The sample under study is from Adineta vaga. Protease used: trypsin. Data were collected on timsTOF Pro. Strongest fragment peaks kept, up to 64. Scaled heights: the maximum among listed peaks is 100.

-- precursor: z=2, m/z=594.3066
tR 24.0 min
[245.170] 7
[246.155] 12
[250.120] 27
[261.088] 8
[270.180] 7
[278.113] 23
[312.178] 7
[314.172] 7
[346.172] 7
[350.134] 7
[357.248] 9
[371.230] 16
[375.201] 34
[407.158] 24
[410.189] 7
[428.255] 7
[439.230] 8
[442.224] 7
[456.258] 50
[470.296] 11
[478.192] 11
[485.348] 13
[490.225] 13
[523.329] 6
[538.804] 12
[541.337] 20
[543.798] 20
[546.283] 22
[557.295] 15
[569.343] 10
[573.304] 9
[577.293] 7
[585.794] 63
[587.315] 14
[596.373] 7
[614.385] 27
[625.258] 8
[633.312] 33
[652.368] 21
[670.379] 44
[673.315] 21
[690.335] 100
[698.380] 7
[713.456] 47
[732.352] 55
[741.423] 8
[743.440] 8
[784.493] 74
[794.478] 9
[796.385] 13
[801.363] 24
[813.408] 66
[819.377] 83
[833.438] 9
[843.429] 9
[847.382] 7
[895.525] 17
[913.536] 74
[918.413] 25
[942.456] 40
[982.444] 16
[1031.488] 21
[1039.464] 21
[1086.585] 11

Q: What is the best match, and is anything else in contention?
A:
1. RLADLEDEAR - 0.90
2. RIADLEDEAR - 0.10

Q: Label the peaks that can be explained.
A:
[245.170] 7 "unknown"
[246.155] 12 "y2"
[250.120] 27 "unknown"
[261.088] 8 "unknown"
[270.180] 7 "unknown"
[278.113] 23 "unknown"
[312.178] 7 "unknown"
[314.172] 7 "unknown"
[346.172] 7 "unknown"
[350.134] 7 "unknown"
[357.248] 9 "unknown"
[371.230] 16 "unknown"
[375.201] 34 "y3"
[407.158] 24 "unknown"
[410.189] 7 "unknown"
[428.255] 7 "unknown"
[439.230] 8 "b4-NH3"
[442.224] 7 "unknown"
[456.258] 50 "b4"
[470.296] 11 "unknown"
[478.192] 11 "unknown"
[485.348] 13 "unknown"
[490.225] 13 "y4"
[523.329] 6 "unknown"
[538.804] 12 "unknown"
[541.337] 20 "unknown"
[543.798] 20 "unknown"
[546.283] 22 "unknown"
[557.295] 15 "unknown"
[569.343] 10 "b5"
[573.304] 9 "unknown"
[577.293] 7 "unknown"
[585.794] 63 "precursor-NH3^2"
[587.315] 14 "unknown"
[596.373] 7 "unknown"
[614.385] 27 "unknown"
[625.258] 8 "unknown"
[633.312] 33 "unknown"
[652.368] 21 "unknown"
[670.379] 44 "unknown"
[673.315] 21 "unknown"
[690.335] 100 "unknown"
[698.380] 7 "b6"
[713.456] 47 "unknown"
[732.352] 55 "y6"
[741.423] 8 "unknown"
[743.440] 8 "unknown"
[784.493] 74 "unknown"
[794.478] 9 "unknown"
[796.385] 13 "b7-NH3"
[801.363] 24 "unknown"
[813.408] 66 "b7"
[819.377] 83 "unknown"
[833.438] 9 "unknown"
[843.429] 9 "unknown"
[847.382] 7 "y7"
[895.525] 17 "unknown"
[913.536] 74 "unknown"
[918.413] 25 "y8"
[942.456] 40 "b8"
[982.444] 16 "unknown"
[1031.488] 21 "y9"
[1039.464] 21 "unknown"
[1086.585] 11 "unknown"

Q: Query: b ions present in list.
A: b4, b5, b6, b7 and b8.